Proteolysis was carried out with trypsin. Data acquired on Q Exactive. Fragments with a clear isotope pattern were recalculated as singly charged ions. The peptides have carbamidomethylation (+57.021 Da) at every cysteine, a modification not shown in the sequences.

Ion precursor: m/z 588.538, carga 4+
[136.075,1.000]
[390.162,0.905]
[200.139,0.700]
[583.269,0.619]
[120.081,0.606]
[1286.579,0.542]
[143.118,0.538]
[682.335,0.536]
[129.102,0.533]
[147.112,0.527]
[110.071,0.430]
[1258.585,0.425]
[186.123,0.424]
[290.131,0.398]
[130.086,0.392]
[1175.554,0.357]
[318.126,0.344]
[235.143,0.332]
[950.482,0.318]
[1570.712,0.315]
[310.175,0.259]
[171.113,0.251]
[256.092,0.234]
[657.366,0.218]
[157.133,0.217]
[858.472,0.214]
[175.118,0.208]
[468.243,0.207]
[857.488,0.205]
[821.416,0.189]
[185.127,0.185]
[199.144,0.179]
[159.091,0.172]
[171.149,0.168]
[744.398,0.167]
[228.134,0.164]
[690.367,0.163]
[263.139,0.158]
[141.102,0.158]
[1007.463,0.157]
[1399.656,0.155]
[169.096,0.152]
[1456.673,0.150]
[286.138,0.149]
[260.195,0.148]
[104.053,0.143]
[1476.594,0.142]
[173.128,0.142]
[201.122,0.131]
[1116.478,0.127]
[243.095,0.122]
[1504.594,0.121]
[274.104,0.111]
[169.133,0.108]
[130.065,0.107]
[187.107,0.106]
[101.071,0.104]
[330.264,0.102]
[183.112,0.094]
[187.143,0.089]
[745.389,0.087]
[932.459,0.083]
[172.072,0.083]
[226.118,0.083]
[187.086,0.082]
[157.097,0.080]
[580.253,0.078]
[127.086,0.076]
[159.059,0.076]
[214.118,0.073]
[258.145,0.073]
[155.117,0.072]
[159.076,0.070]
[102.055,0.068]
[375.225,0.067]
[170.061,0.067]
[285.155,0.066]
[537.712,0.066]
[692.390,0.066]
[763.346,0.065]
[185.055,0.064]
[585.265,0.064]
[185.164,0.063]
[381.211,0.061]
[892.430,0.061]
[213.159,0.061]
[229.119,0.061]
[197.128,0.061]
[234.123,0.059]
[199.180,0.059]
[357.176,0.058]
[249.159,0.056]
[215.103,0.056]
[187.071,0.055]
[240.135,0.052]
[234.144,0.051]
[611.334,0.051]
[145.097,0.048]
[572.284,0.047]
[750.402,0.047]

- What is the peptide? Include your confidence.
  VYYTHEGHEGLIGNVVDSAYK
Match confidence: very high

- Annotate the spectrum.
  - immonium E, 102.055
- immonium H, 110.071
- y1-H2O, 129.102
- y1-NH3, 130.086
- immonium Y, 136.075
- y1, 147.112
- a2, 235.143
- int. DSA-H2O, 256.092
- b2, 263.139
- int. DSA, 274.104
- int. IGN, 285.155
- y2, 310.175
- y3, 381.211
- y4, 468.243
- y5, 583.269
- y6, 682.335
- b9, 1116.478
- a11, 1258.585
- b11, 1286.579
- b12, 1399.656
- b13, 1456.673
- b14, 1570.712

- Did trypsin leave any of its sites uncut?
  There are none.